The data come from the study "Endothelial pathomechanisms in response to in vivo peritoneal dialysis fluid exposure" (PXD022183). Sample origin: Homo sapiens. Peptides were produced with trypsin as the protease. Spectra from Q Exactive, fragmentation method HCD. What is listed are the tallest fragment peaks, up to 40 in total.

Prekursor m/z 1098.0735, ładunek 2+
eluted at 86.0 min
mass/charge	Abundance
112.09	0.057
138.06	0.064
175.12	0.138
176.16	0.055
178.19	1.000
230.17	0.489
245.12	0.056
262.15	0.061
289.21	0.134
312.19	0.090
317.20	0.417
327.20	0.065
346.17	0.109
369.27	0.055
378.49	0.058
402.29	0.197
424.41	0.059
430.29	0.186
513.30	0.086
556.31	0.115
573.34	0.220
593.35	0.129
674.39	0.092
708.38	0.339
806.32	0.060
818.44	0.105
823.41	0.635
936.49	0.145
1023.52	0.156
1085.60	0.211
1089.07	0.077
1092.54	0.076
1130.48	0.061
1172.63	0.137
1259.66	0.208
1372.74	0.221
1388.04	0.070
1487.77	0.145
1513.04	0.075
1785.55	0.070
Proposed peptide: [+229.1629]-SIYDDISSPGLGSTPLTSR - very high, 99%
Elemental formula: C92[13C]4H156N23[15N]O34 | Calculated monoisotopic mass: 2194.1320 Da | Precursor error: +0.2 ppm | Backbone bonds with an ion: 13 of 18 | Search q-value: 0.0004 | Precursor neutral mass: 2194.132 Da
Matched peaks: y1 (175.12), y2 (262.15), y5 (573.34), y6 (674.39), y8 (818.44), y11 (1085.60), y12 (1172.63), y13 (1259.66), y14 (1372.74), y15 (1487.77), b1 (317.20), b2 (430.29), b3 (593.35), b4 (708.38), b5 (823.41), b6 (936.49), b7 (1023.52), y2-NH3 (245.12), y3-NH3 (346.17), y5-NH3 (556.31), b8-H2O (1092.54), a1 (289.21), a2 (402.29), prec-H2O++ (1089.07), internal TPL (312.19), immonium R-NH3 (112.09), whole tag (230.17)